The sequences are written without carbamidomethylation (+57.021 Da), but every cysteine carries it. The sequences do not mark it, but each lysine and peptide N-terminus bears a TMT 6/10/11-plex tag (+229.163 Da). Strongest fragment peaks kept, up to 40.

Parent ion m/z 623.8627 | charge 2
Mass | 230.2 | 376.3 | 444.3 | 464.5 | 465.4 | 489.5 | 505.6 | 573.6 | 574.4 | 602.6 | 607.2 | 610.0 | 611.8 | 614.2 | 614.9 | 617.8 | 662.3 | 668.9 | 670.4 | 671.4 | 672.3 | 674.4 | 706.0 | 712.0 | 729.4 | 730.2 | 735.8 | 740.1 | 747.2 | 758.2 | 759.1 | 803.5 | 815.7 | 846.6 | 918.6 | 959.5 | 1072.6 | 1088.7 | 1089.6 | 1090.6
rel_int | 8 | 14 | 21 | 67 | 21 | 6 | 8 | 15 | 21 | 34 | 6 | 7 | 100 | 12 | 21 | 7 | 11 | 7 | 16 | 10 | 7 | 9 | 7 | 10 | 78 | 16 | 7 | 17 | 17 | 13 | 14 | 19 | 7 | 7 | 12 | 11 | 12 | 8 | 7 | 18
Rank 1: VDEVSSLLR, probability 0.99
Backbone bonds with an ion: 6 of 8; Protein: T-complex protein 1 subunit theta (Cct8, D4ACB8); Position in protein: 157-165; Taxon: Rattus norvegicus; Observed mass: 1245.711 Da
Ion assignments: b2 444.3; parent-H2O++ 614.9; y6 674.4; y7 803.5; b6 846.6; y8 918.6; b7 959.5; b8 1072.6

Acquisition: The sample derives from Rattus norvegicus. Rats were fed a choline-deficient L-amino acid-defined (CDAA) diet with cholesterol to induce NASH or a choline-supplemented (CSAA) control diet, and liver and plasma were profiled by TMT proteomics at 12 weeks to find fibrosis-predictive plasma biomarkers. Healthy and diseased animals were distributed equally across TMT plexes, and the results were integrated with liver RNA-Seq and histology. The protein sample was treated with trypsin for digestion. Instrument used: Orbitrap Fusion Lumos. Fragmentation used: CID. Expect fragment mass errors of up to 0.5 m/z.